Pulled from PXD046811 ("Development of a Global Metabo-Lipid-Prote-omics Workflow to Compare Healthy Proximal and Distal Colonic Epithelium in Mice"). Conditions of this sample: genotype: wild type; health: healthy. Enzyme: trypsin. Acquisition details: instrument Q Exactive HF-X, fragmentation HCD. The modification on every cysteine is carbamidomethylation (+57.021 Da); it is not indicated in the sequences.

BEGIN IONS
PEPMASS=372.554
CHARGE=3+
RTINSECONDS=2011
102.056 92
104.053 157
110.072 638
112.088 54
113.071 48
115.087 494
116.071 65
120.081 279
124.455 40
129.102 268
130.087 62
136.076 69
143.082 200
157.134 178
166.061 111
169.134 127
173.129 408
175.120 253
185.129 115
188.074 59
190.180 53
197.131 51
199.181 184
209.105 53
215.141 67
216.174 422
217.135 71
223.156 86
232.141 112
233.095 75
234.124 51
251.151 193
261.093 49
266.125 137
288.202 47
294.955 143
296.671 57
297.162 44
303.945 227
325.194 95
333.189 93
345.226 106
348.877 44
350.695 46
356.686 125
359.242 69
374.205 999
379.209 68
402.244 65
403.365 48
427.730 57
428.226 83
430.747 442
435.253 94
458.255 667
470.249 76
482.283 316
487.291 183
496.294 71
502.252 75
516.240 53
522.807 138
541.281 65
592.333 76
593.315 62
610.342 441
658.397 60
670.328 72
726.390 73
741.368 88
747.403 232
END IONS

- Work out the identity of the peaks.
  y1 = 175.120 | y2 = 232.141 | y3 = 345.226 | y4 = 482.283 | y5 = 610.342 | y6 = 747.403 | y6²⁺ = 374.205 | y7²⁺ = 430.747 | y8²⁺ = 487.291 | y8³⁺ = 325.194 | y9²⁺ = 522.807 | y9³⁺ = 348.877 | b2 = 143.082 | y5-NH3 = 593.315 | y5-NH3²⁺ = 297.162 | a2 = 115.087 | internal AI-CO = 157.134 | internal AI = 185.129 | internal IH-CO = 223.156 | internal IH = 251.151 | internal HQ = 266.125 | internal IHQ = 379.209 | imm H = 110.072 | imm R-NH3 = 112.088

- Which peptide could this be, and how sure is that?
  1. AAIIHQHLGR	99%